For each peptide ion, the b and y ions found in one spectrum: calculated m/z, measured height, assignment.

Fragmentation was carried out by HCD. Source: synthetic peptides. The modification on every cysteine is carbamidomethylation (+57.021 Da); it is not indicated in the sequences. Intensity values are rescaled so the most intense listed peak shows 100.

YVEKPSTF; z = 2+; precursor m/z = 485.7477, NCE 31
807.425: 20 = y7
708.356: 56 = y6
579.314: 23 = y5
451.219: 100 = y4
267.134: 19 = y2
263.139: 15 = b2
166.086: 30 = y1

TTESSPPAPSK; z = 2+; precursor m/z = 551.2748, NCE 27
1000.495: 3 = y10
899.447: 99 = y9
770.404: 70 = y8
683.372: 34 = y7
596.340: 100 = y6
506.209: 5 = b5
500.751: 7 = y10^2
499.287: 14 = y5
450.227: 4 = y9^2
419.177: 7 = b4
402.235: 4 = y4
342.190: 2 = y7^2
332.145: 9 = b3
331.198: 40 = y3
298.674: 9 = y6^2
234.145: 3 = y2
203.103: 60 = b2
147.113: 2 = y1

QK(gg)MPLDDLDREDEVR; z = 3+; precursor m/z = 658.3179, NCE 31
922.944: 3 = y14^2
803.401: 3 = y6
801.875: 46 = y13^2
736.355: 100 = y12^2
728.348: 2 = b11^2
687.828: 5 = y11^2
647.299: 2 = y5
631.286: 8 = y10^2
573.773: 12 = y9^2
518.257: 2 = y4
516.259: 10 = y8^2
502.244: 3 = b3
403.230: 5 = y3
402.204: 6 = y6^2
371.204: 1 = b2
300.152: 1 = b4^2
274.187: 14 = y2
175.119: 4 = y1

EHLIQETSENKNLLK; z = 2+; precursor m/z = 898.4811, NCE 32
1529.853: 10 = y13
1416.769: 22 = y12
1309.638: 2 = b11
1303.685: 32 = y11
1181.543: 4 = b10
1175.627: 22 = y10
1067.500: 3 = b9
1046.584: 18 = y9
945.536: 11 = y8
858.504: 4 = y7
851.426: 4 = b7
833.960: 8 = y14^2
825.428: 6 = b14^2
768.886: 8 = b13^2
765.430: 14 = y13^2
750.378: 8 = b6
729.462: 9 = y6
712.344: 7 = b12^2
708.888: 1 = y12^2
652.346: 3 = y11^2
621.336: 11 = b5
615.419: 5 = y5
493.277: 20 = b4
487.324: 7 = y4
380.193: 100 = b3
373.281: 5 = y3
267.109: 66 = b2
260.197: 9 = y2
147.113: 6 = y1

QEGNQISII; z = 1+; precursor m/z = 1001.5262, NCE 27
757.348: 54 = b7
670.315: 64 = b6
557.231: 100 = b5
429.173: 75 = b4

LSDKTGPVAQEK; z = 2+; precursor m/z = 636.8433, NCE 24
829.441: 100 = y8
728.394: 100 = y7
671.372: 25 = y6
580.301: 75 = y11^2
545.293: 50 = b5
536.785: 75 = y10^2
479.272: 50 = y9^2
475.251: 25 = y4
444.245: 50 = b4

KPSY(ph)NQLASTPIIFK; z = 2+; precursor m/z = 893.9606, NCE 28
1658.819: 6 = y14
1640.808: 9 = b14
1561.766: 24 = y13
1493.740: 43 = b13
1474.734: 9 = y12
1380.656: 38 = b12
1231.704: 9 = y11
1170.519: 49 = b10
1117.662: 5 = y10
1069.471: 13 = b9
989.603: 18 = y9
982.439: 33 = b8
911.402: 24 = b7
829.913: 69 = y14^2
820.908: 9 = b14^2
805.482: 27 = y7
798.318: 10 = b6
747.374: 8 = b13^2
718.450: 21 = y6
690.832: 16 = b12^2
634.290: 6 = b11^2
617.402: 71 = y5
585.763: 2 = b10^2
556.217: 3 = b4
520.349: 3 = y4
491.723: 5 = b8^2
456.205: 2 = b7^2
407.265: 52 = y3
313.187: 2 = b3
294.181: 100 = y2
226.155: 43 = b2
147.113: 26 = y1

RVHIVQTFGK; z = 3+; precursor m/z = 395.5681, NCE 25
834.494: 2 = b7
792.461: 4 = y7
733.447: 3 = b6
679.377: 33 = y6
605.388: 12 = b5
580.309: 32 = y5
519.796: 3 = b9^2
506.320: 30 = b4
465.264: 1 = y8^2
452.250: 19 = y4
417.751: 8 = b7^2
396.734: 2 = y7^2
393.236: 100 = b3
367.227: 14 = b6^2
351.203: 10 = y3
340.192: 3 = y6^2
303.198: 11 = b5^2
256.177: 3 = b2
253.664: 22 = b4^2
204.134: 11 = y2
197.121: 12 = b3^2
147.113: 6 = y1

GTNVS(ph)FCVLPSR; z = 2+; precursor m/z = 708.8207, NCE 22
1144.522: 7 = y9
1058.438: 17 = b9
1045.454: 30 = y8
945.354: 9 = b8
878.455: 10 = y7
731.387: 21 = y6
629.786: 6 = y10^2
571.356: 10 = y5
472.288: 42 = y4
372.188: 11 = b4
359.204: 100 = y3
273.119: 11 = b3
262.151: 2 = y2
175.119: 6 = y1

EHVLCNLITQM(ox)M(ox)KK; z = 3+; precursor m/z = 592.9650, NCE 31
1138.596: 3 = y9
1024.553: 3 = y8
979.503: 3 = b8
911.469: 37 = y7
866.419: 53 = b7
798.385: 100 = y6
755.893: 39 = y12^2
753.335: 74 = b6
706.359: 36 = y11^2
697.337: 18 = y5
678.326: 6 = b11^2
649.817: 21 = y10^2
639.292: 17 = b5
604.808: 2 = b10^2
569.802: 4 = y9^2
569.279: 13 = y4
540.779: 3 = b9^2
479.261: 15 = b4
456.238: 10 = y7^2
433.713: 12 = b7^2
422.243: 8 = y3
399.696: 23 = y6^2
377.171: 14 = b6^2
366.177: 32 = b3
349.172: 4 = y5^2
275.208: 6 = y2
267.109: 59 = b2
240.134: 2 = b4^2
147.113: 24 = y1

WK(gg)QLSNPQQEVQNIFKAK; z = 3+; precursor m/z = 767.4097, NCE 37
1204.668: 43 = y10
1076.610: 63 = y9
947.567: 43 = y8
871.442: 71 = b6
848.499: 52 = y7
757.399: 26 = b5
720.440: 46 = y6
715.394: 24 = y12^2
677.331: 21 = b10^2
670.367: 41 = b4
606.397: 30 = y5
557.283: 79 = b3
493.313: 100 = y4
429.224: 43 = b2
346.245: 54 = y3
218.150: 63 = y2
147.113: 73 = y1

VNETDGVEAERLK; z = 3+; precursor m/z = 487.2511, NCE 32
1117.585: 21 = y10
1016.537: 31 = y9
901.510: 35 = y8
844.489: 9 = y7
745.420: 100 = y6
680.839: 49 = y12^2
623.817: 29 = y11^2
616.378: 53 = y5
616.257: 5 = b6
559.296: 33 = y10^2
545.341: 17 = y4
508.772: 25 = y9^2
451.259: 32 = y8^2
444.209: 1 = b4
422.748: 5 = y7^2
416.298: 10 = y3
373.214: 7 = y6^2
343.161: 4 = b3
308.692: 4 = y5^2
260.197: 4 = y2
214.119: 25 = b2
147.113: 11 = y1

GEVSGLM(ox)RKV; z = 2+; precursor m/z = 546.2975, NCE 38
905.524: 10 = y8
806.455: 53 = y7
719.423: 26 = y6
662.402: 6 = y5
549.318: 10 = y4
453.266: 9 = y8^2
403.731: 28 = y7^2
402.282: 9 = y3
373.172: 4 = b4
360.215: 9 = y6^2
331.705: 2 = y5^2
286.140: 14 = b3
246.181: 5 = y2
187.071: 100 = b2

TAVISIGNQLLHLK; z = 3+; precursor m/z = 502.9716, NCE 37
1235.747: 2 = y11
1122.663: 28 = y10
1035.631: 10 = y9
922.547: 57 = y8
865.525: 10 = y7
751.482: 7 = y6
623.424: 21 = y5
561.835: 6 = y10^2
518.319: 6 = y9^2
510.340: 25 = y4
472.277: 1 = b5
461.777: 8 = y8^2
433.266: 3 = y7^2
397.256: 43 = y3
385.245: 2 = b4
272.160: 25 = b3
260.197: 21 = y2
173.092: 100 = b2
147.113: 13 = y1